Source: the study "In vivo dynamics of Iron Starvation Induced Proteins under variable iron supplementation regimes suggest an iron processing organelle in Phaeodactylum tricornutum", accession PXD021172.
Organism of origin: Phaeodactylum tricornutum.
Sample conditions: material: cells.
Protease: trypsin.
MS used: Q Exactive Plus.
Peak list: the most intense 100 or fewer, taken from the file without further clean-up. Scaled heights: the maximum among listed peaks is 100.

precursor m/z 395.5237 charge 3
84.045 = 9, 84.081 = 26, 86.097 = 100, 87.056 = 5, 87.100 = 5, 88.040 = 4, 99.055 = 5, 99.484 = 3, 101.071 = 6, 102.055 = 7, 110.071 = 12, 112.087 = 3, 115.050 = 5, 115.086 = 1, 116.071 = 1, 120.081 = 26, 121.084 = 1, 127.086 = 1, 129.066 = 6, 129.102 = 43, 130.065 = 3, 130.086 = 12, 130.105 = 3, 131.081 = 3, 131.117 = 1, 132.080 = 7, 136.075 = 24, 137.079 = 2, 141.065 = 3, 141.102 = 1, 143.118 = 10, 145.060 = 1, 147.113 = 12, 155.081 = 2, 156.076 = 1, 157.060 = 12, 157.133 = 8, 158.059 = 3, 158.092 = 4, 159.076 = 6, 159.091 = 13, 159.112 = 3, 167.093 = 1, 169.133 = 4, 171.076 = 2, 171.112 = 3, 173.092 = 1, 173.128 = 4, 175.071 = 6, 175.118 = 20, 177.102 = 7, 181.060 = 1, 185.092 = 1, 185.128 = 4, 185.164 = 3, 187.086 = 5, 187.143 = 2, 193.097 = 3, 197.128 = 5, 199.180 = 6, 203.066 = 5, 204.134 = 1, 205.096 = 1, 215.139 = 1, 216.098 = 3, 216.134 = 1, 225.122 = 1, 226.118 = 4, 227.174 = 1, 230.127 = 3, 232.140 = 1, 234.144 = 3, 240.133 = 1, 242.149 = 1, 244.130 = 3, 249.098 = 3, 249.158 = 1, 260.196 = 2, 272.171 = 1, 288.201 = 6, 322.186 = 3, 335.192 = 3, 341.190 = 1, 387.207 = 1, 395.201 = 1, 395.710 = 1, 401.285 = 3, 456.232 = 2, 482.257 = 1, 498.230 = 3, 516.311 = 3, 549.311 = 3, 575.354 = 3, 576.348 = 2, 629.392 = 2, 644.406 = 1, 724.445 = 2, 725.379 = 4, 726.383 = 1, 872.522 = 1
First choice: SDAWDKFTSK
Certainty: almost certain
Mods: none | Elemental formula: C53H77N13O18 | Monoisotopic mass: 1183.5510 Da | Intensity explained: 29% | Backbone bonds with an ion: 7 of 9 | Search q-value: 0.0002 | Species: Phaeodactylum tricornutum | Residues whose order the peaks leave open: S1-D2, D5-K6
Marked peaks: 84.081 (K-NH3 immonium), 88.040 (D immonium), 120.081 (F immonium), 121.084 (F immonium M+1), 129.102 (y1-H2O), 130.086 (y1-NH3), 130.105 (y1-H2O M+1), 147.113 (y1), 159.091 (W immonium), 175.071 (a2), 203.066 (b2), 216.134 (y2-H2O), 234.144 (y2), 335.192 (y3), 456.232 (y7++), 482.257 (y4), 725.379 (y6), 726.383 (y6 M+1)